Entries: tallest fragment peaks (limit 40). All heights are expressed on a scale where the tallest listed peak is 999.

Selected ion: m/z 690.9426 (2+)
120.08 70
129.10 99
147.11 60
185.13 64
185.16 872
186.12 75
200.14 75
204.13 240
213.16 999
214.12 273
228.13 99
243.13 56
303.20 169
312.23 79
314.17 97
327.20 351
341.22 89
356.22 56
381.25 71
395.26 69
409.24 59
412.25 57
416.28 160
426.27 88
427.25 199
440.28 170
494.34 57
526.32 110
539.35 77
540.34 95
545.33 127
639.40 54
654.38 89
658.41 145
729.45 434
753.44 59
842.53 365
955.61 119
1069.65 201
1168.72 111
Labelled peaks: 147.11 [y1] | 204.13 [y2] | 303.20 [y3] | 416.28 [y4] | 545.33 [y5] | 658.41 [y6] | 729.45 [y7] | 842.53 [y8] | 955.61 [y9] | 1069.65 [y10] | 1168.72 [y11] | 213.16 [b2] | 312.23 [b3] | 426.27 [b4] | 539.35 [b5] | 129.10 [y1-H2O] | 186.12 [y2-H2O] | 526.32 [y10-H2O^2+] | 409.24 [b4-NH3] | 185.16 [a2] | 185.13 [int. IA] | 200.14 [int. NL-CO] | 214.12 [int. VN] | 228.13 [int. NL] | 243.13 [int. LE] | 314.17 [int. ALE] | 327.20 [int. LVN] | 341.22 [int. NLI] | 356.22 [int. LEL] | 412.25 [int. NLIA] | 427.25 [int. IALE] | 440.28 [int. LVNL]
Candidate peptides:
  VLVNLIALELVGK: 99%
Modified residues: none
Calculated mass: 1379.8752 Da
Precursor error: -3.3 ppm
Backbone bonds with an ion: 11 of 12
Observed mass: 1379.871 Da
Stretches of unproven order: V1-L2

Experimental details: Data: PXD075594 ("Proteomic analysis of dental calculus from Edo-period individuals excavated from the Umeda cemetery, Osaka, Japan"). Sample details: organism: Homo sapiens; material: dental calculus (archaeological). The enzyme used for digestion was trypsin. Instrument: Q Exactive Plus (fragmentation by HCD).